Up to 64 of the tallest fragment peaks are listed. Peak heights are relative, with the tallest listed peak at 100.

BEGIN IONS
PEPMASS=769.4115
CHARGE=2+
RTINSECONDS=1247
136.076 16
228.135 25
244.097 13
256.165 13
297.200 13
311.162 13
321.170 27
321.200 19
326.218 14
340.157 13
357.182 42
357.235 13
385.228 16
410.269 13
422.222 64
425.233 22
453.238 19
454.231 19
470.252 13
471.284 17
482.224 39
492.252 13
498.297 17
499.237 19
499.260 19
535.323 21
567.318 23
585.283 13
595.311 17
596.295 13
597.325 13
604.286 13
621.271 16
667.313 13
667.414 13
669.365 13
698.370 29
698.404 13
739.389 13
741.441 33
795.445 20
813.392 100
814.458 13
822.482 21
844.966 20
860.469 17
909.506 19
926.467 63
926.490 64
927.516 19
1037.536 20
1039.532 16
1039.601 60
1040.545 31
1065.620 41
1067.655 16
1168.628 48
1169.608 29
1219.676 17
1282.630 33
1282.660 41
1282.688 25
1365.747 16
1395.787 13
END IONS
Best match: AALNELIDYITSSK
Chance of being right: 99%
Mods: none | Formula: C68H112N16O24 | Theoretical neutral mass: 1536.8035 Da | Precursor mass error: +3.2 ppm | Measured neutral mass: 1536.808 Da
Annotation: y(7)+ 813.392, y(4)+ 422.222, y(8)+ 926.490, y(10)+ 1168.628, y(11)+ 1282.660, b(5)-NH3+ 482.224, y(6)+ 698.370, b(5)+ 499.260, b(6)-NH3+ 595.311, imm Y 136.076, b(3)+ 256.165

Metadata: Material from Strongyloides stercoralis was analysed. Conditions of this sample: material: infective third-stage larvae (iL3); time: 3 days agar plate culture; extract: RapiGest SF in TEAB lysate, tryptic digest. Cleaved with trypsin. Acquisition instrument: TripleTOF 5600.